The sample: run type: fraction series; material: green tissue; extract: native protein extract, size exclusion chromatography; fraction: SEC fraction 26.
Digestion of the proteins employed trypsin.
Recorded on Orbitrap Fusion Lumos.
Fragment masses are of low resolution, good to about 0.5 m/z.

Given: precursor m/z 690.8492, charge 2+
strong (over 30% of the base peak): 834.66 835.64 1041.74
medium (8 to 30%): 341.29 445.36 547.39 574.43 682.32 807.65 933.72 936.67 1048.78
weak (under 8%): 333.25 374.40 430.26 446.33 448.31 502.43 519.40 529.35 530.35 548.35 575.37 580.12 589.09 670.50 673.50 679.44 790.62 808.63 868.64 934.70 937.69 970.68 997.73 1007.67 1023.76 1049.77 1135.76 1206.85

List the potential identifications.
FGQDVFIEAQAR 0.99

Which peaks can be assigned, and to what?
333.25 b(3)
374.40 y(3)
430.26 b(4)-H2O
445.36 y(4)
446.33 y(4) iso1
448.31 b(4)
519.40 a(5)
529.35 b(5)-H2O
547.39 b(5)
548.35 b(5) iso1
574.43 y(5)
575.37 y(5) iso1
589.09 y(10)++
670.50 y(6)-NH3
682.32 precursor-H2O++
790.62 b(7)-NH3
807.65 b(7)
808.63 b(7) iso1
834.66 y(7)
835.64 y(7) iso1
933.72 y(8)
934.70 y(8) iso1
936.67 b(8)
937.69 b(8) iso1
1007.67 b(9)
1048.78 y(9)
1049.77 y(9) iso1
1135.76 b(10)
1206.85 b(11)

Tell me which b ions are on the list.
b3, b4, b5, b7, b8, b9, b10 and b11.

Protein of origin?
Amidase domain-containing protein (SELMODRAFT_234908, D8SRE6), residues 382 to 393; the same sequence is also encoded elsewhere (other genes: 1).